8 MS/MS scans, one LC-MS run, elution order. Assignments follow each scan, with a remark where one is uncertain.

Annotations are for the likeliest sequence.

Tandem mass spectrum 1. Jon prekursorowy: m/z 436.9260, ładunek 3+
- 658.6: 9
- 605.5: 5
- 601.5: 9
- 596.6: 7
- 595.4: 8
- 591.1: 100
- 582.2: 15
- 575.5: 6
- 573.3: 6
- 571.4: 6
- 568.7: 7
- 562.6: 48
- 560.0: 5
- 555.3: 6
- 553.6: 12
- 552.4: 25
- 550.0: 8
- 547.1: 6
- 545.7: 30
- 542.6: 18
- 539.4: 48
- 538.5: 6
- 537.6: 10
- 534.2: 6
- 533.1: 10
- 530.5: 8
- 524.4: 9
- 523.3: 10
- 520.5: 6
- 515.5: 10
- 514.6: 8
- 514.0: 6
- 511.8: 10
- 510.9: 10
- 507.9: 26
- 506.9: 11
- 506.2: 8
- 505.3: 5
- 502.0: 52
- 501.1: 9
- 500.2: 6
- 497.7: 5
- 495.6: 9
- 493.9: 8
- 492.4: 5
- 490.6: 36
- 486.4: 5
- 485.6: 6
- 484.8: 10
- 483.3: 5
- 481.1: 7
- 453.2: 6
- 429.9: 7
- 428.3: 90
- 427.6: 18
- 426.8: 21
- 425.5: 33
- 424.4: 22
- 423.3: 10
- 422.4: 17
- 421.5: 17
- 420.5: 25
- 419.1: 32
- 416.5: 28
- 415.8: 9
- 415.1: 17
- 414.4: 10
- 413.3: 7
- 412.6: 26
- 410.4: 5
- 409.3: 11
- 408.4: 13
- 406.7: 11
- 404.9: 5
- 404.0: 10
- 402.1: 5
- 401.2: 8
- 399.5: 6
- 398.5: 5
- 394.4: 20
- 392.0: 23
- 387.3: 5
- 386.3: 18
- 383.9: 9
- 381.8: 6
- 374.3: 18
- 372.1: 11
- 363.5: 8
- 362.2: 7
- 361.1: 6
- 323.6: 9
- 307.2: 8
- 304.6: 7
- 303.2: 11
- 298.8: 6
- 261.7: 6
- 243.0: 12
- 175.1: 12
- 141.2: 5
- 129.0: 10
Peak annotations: no assignments
Plausible peptides: unassigned

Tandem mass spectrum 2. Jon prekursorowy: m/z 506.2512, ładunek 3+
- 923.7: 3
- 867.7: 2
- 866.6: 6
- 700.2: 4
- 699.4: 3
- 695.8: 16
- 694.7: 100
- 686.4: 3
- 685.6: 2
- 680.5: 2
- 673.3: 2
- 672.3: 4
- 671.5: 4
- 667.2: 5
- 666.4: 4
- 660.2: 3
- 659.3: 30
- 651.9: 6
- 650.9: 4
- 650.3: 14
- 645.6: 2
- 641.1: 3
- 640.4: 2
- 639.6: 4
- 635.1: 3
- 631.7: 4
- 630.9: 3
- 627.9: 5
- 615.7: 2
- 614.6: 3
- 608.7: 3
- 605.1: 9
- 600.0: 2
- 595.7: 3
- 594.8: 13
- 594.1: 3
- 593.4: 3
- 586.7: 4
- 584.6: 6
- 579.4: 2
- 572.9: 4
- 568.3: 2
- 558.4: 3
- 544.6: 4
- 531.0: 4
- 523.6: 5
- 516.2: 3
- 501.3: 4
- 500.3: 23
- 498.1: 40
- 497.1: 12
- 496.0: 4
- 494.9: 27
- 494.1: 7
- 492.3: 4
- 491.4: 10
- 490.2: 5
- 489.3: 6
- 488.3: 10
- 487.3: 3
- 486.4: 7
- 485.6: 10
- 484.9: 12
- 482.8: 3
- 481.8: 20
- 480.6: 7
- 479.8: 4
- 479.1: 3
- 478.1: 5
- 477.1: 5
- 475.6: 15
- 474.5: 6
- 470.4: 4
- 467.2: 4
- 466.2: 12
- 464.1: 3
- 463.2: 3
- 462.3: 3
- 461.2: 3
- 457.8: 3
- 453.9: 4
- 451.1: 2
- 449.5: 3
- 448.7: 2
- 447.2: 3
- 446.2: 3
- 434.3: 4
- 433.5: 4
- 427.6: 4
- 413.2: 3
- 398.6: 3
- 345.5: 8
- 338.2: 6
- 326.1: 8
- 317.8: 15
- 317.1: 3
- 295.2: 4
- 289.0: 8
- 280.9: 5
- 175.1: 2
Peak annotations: 175.1: y1, 338.2: y2, 466.2: y3, 659.3: y10^2+, 694.7: y11^2+, 650.3: b5, 326.1: b5^2+, 500.3: prec-18^3+, 467.2: y3 13C
Plausible peptides:
  KATE(+57.02)YASDQKYR | 60%
  KATEYASDQK(+57.02)YR | 10%
  something else | 30%
Same sequence; the site is what is uncertain.

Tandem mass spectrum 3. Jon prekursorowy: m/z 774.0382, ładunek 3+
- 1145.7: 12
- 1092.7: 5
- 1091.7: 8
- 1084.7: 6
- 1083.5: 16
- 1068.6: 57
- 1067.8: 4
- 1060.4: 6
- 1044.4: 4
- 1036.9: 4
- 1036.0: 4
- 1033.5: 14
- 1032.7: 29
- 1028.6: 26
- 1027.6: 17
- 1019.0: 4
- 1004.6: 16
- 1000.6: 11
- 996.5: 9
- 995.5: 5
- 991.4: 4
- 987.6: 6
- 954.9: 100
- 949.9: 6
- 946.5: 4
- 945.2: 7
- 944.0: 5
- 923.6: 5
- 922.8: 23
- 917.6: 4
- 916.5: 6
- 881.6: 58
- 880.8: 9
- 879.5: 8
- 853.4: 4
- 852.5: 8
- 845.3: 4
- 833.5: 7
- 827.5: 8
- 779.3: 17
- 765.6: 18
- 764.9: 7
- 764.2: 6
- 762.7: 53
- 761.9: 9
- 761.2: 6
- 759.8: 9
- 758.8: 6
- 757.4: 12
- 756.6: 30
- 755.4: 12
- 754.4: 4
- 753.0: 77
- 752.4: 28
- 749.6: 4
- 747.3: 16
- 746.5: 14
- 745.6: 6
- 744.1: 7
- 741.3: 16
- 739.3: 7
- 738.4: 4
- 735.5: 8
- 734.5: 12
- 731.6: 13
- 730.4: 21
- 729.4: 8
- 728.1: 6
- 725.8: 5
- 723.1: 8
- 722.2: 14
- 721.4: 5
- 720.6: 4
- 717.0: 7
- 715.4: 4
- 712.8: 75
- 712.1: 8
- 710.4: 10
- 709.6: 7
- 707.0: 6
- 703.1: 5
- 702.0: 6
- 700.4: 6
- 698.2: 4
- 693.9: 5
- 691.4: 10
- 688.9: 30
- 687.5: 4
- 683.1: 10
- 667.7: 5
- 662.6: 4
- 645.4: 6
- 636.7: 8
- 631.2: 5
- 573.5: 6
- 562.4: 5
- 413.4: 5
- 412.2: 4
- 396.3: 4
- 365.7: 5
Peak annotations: 730.4: y7, 987.6: y10, 1145.7: y12, 779.3: y16^2+, 954.9: y19^2+, 1032.7: y21^2+, 688.9: y21^3+, 712.8: y22^3+, 755.4: y23^3+, 764.2: b8, 747.3: b8-17, 722.2: y15^2+ or b16-18^2+, 880.8: b19^2+ or y18^2+
Plausible peptides:
  GQAGVM(+15.99)GFP(+15.99)GP(+15.99)KGTAGEP(+15.99)GKAGER | 75%
  something else | 25%

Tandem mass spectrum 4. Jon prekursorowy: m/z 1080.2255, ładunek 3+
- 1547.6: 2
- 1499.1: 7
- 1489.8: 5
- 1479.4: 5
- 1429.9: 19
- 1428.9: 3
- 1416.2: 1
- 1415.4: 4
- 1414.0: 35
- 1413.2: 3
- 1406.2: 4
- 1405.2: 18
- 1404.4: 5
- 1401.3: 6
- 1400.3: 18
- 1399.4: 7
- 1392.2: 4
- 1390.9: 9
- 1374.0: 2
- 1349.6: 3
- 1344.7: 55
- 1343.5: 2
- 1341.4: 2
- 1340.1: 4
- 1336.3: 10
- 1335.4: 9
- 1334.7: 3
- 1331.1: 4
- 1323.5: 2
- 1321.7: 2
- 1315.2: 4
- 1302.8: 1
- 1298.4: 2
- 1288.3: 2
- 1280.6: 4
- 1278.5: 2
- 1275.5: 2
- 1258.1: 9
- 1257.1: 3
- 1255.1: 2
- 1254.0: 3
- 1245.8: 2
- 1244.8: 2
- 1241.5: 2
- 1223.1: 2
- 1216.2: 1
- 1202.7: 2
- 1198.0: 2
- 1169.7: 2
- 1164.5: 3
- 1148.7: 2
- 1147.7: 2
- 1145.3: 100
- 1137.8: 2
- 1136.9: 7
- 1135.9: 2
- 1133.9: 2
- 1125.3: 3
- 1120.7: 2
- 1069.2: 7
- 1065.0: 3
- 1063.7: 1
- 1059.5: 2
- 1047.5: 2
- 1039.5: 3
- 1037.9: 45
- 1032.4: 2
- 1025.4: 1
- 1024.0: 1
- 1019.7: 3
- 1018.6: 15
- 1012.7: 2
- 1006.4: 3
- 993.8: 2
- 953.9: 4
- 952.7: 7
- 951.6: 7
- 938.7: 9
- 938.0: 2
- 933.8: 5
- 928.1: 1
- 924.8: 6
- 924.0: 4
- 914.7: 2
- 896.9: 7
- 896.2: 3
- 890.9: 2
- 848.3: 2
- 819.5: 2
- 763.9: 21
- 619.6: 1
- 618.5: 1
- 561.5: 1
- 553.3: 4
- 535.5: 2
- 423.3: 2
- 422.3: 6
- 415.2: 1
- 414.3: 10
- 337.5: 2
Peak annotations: 414.3: y4, 1037.9: y22^2+, 1400.3: y29^2+, 1428.9: y30^2+, 1018.6: y32^3+, 553.3: b6, 951.6: b10, 1164.5: b12, 1334.7: b14, 1069.2: b23^2+, 1413.2: b30^2+, 422.3: b5-18, 763.9: y24^3+ or b16-18^2+, 415.2: y4 13C, 423.3: b5-18 13C
Plausible peptides:
  EGPVGLP(+15.99)GIDGRP(+15.99)GPIGPAGPRGEAGNIGFP(+15.99)GPK | 35%
  something else | 65%

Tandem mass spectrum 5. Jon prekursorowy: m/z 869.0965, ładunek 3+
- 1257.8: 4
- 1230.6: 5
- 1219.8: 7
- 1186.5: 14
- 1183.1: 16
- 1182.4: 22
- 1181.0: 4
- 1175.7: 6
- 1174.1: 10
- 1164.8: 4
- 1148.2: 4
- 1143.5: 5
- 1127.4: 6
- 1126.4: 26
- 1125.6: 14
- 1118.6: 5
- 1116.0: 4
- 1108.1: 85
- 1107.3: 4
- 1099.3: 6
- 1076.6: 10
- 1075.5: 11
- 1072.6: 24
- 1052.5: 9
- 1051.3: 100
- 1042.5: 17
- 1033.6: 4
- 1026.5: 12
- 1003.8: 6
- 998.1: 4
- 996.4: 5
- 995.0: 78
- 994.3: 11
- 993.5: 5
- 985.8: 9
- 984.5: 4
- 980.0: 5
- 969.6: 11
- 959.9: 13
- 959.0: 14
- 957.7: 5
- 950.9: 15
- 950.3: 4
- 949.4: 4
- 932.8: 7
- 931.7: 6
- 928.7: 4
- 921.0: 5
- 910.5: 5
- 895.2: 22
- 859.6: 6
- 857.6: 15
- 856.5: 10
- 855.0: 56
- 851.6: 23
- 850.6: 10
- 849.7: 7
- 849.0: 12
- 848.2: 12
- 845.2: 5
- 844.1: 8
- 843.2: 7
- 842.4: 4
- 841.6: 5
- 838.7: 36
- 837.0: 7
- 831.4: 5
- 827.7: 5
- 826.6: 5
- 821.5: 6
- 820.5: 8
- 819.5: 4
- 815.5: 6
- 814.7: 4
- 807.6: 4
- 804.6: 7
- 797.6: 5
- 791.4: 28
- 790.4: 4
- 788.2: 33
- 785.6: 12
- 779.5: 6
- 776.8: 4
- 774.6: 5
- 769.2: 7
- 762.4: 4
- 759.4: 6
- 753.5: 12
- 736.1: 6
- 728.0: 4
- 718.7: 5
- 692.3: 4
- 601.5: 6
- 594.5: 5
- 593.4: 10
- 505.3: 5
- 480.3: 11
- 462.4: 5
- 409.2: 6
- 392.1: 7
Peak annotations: 788.2: y14^2+, 838.7: y15^2+, 895.2: y16^2+, 959.0: y17^2+, 994.3: y18^2+, 1051.3: y19^2+, 1186.5: y21^2+, 791.4: y21^3+, 392.1: b3, 505.3: b4
Plausible peptides:
  SFR(+0.98)ILAQITGTEHLTESENDNTK | 65%
  SFRILAQITGTEHLTESEN(+0.98)DNTK | 15%
  SFRILAQITGTEHLTESENDN(+0.98)TK | 10%
Same sequence; the site is what is uncertain.

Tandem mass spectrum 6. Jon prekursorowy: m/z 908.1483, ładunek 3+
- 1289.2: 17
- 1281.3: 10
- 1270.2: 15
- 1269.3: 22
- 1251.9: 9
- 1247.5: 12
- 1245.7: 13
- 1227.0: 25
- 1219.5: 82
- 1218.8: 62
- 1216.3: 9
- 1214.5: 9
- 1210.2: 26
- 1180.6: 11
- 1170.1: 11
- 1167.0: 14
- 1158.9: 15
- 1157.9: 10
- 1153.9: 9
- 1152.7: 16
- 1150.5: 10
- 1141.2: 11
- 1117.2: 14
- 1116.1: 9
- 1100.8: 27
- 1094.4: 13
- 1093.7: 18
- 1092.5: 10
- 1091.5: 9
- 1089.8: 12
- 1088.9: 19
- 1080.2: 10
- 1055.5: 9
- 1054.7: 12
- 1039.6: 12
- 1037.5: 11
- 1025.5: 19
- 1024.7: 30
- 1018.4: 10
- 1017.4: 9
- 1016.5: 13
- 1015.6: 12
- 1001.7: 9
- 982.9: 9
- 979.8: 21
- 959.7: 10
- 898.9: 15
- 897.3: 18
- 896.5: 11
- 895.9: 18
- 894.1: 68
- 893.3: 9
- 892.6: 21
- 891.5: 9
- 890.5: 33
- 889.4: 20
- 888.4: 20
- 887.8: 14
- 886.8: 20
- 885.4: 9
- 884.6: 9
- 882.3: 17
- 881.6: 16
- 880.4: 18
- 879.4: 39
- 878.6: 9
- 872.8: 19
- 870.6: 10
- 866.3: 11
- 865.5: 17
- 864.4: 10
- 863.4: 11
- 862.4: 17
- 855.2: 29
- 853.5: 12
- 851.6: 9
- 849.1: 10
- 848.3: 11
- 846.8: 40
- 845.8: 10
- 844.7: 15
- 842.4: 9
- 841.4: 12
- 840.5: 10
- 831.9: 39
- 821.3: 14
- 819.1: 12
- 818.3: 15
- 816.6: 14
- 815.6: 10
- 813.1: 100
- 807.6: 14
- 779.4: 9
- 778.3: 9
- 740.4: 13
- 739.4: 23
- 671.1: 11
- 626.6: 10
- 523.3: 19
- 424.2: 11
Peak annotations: 424.2: y3, 523.3: y4, 739.4: y6, 1024.7: y9, 1152.7: y10, 1251.9: y11, 1088.9: y20^2+, 1218.8: y22^2+, 813.1: y22^3+, 1269.3: y23^2+, 846.8: y23^3+, 888.4: b9, 1001.7: b10, 1245.7: b12, 1100.8: b21^2+, 1150.5: b22^2+, 740.4: y6 13C, 1025.5: y9 13C, 1153.9: y10 13C
Plausible peptides:
  (+57.02)-GATPYGGVKLEDLIVKDGLTDVYNK | 65%
  something else | 35%

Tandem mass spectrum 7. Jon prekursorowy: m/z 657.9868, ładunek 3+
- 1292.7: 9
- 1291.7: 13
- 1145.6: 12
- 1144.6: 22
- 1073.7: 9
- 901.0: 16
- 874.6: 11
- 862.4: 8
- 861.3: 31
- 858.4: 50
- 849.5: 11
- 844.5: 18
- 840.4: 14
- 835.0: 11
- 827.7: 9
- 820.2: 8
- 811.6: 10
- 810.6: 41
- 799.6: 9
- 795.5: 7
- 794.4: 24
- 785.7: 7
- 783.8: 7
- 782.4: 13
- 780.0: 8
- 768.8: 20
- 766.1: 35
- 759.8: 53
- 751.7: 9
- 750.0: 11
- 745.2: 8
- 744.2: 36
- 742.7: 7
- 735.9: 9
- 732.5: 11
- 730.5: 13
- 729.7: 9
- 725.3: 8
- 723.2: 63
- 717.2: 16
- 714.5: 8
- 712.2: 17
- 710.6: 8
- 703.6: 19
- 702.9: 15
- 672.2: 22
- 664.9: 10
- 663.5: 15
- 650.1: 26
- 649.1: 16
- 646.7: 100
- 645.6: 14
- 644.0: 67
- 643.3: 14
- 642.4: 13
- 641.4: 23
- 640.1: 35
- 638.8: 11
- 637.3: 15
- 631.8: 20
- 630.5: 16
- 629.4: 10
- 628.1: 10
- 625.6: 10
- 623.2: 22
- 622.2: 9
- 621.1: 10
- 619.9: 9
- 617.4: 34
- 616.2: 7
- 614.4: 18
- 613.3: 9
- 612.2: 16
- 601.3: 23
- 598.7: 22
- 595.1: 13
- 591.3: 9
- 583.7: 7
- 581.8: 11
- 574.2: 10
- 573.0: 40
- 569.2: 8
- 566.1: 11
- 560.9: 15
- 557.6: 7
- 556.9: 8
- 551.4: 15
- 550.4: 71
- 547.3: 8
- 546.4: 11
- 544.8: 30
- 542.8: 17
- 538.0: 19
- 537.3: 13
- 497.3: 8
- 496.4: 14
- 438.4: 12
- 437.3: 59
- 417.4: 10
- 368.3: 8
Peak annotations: 437.3: y3, 550.4: y4, 663.5: y5, 810.6: y6, 672.2: y10^2+, 729.7: y11^2+, 858.4: y13^2+, 546.4: b8^2+, 581.8: b9^2+, 712.2: b11^2+, 368.3: b3-18, 438.4: y3 13C, 551.4: y4 13C, 811.6: y6 13C
Plausible peptides:
  EQQEDFK(+57.02)EAFLLFDR | 45%
  EQQEDFKE(+57.02)AFLLFDR | 25%
  something else | 30%
Same sequence; the site is what is uncertain.

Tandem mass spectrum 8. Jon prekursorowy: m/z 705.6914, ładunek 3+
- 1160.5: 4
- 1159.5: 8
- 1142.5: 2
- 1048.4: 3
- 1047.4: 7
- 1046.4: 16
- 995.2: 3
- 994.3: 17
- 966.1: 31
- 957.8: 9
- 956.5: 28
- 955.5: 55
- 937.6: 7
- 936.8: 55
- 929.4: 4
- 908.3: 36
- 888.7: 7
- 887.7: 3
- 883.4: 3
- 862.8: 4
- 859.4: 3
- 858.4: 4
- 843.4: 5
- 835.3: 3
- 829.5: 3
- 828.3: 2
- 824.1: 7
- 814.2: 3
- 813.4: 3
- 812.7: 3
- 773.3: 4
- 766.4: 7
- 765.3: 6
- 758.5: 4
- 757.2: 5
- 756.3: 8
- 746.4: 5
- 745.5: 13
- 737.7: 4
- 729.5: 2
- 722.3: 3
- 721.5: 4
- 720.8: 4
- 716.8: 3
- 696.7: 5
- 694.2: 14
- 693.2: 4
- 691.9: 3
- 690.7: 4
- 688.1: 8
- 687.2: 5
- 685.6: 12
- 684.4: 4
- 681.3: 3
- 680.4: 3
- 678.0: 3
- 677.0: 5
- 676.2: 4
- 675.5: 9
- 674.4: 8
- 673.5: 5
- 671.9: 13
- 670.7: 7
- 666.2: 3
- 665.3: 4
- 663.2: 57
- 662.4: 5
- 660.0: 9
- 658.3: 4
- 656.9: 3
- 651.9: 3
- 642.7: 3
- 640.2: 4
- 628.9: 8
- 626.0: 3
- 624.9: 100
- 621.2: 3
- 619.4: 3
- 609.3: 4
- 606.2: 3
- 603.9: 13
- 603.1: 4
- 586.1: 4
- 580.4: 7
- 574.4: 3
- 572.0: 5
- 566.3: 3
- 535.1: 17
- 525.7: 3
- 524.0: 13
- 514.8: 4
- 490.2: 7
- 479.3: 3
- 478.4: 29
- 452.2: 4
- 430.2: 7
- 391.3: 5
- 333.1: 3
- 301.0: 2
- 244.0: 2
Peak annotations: no assignments
Plausible peptides: unassigned

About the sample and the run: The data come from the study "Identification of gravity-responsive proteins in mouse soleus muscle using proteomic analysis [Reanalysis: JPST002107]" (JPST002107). Taxon: Mus musculus. Sample conditions: strain: C57BL/6J; material: soleus muscle; treatment: hypergravity. The protease used was trypsin. Mass spectrometer: LTQ Orbitrap Elite. MS2 resolution: low (0.5 m/z tolerance).